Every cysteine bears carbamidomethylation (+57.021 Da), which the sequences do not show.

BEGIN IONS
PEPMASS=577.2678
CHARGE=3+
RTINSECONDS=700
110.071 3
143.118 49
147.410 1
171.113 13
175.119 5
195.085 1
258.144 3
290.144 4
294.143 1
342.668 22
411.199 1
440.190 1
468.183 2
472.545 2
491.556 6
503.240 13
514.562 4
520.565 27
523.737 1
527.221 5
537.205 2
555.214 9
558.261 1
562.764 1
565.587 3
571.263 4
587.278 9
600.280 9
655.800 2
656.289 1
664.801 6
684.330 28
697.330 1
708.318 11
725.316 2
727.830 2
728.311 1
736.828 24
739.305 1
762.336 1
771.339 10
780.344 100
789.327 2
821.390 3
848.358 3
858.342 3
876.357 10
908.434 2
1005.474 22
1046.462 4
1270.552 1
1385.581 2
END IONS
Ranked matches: {"GISGSEGHPSHPPAEDR": 0.99}
Mods: none; Intensity explained: 87%; Bond coverage: 12 of 16; Neutral mass: 1728.782 Da; Order not fixed by the main ion series: G7-H8, P9-S10, P13-E15
Annotation:
mz,ion
110.071,immonium H
143.118,a2
171.113,b2
175.119,y1
195.085,GH internal
258.144,b3
290.144,y2
294.143,y5^2+
342.668,y6^2+
411.199,y7^2+
491.556,y14^3+
503.240,y9^2+
520.565,y15^3+
523.737,b11^2+
558.261,y16^3+
562.764,y10-H2O^2+
571.263,precursor-H2O^3+
587.278,y5
600.280,y11^2+
655.800,y12-H2O^2+
664.801,y12^2+
684.330,y6
697.330,a8
708.318,y13^2+
725.316,b8
727.830,y14-H2O^2+
728.311,y14-NH3^2+
736.828,y14^2+
771.339,y15-H2O^2+
780.344,y15^2+
821.390,y7
1005.474,y9
1046.462,b11

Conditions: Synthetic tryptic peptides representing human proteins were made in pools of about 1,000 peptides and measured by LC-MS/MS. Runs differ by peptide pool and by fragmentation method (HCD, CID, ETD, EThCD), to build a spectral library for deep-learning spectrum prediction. Conditions of this sample: run type: standard; material: synthetic tryptic peptide pool. Instrument: Orbitrap Fusion ETD, HCD. Sample: chemically synthesised peptides.